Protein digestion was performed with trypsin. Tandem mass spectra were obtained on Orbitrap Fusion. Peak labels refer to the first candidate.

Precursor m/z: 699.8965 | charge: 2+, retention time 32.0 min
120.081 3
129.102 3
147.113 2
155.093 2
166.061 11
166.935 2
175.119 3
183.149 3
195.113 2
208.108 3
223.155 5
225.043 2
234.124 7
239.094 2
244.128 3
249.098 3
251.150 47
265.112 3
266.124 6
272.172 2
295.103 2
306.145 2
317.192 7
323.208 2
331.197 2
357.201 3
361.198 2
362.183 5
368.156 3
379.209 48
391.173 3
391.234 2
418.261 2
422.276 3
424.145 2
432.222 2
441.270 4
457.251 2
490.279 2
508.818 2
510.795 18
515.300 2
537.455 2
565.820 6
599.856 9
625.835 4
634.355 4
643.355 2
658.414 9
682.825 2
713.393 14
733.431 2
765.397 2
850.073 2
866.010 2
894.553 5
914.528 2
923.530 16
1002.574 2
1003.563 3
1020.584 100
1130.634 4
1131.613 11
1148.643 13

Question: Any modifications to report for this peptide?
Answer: Nope.

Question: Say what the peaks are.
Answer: y1 175.12, internal-PP 195.11, a2 223.16, b2 251.15, internal-HQ 266.12, y3 317.19, y7^2 357.20, b3-H2O 361.20, b3-NH3 362.18, b3 379.21, y4 432.22, y10^2 510.80, y11-H2O^2 565.82, y12^2 643.36, y7 713.39, y9 923.53, y10-H2O 1002.57, y10-NH3 1003.56, y10 1020.58, y11-H2O 1130.63, y11-NH3 1131.61, y11 1148.64

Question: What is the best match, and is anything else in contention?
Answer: IHQPPLPALDAAR, firm

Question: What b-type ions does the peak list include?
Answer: b2 and b3.

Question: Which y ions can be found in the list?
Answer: y1, y3, y4, y7, y9, y10, y11 and y12.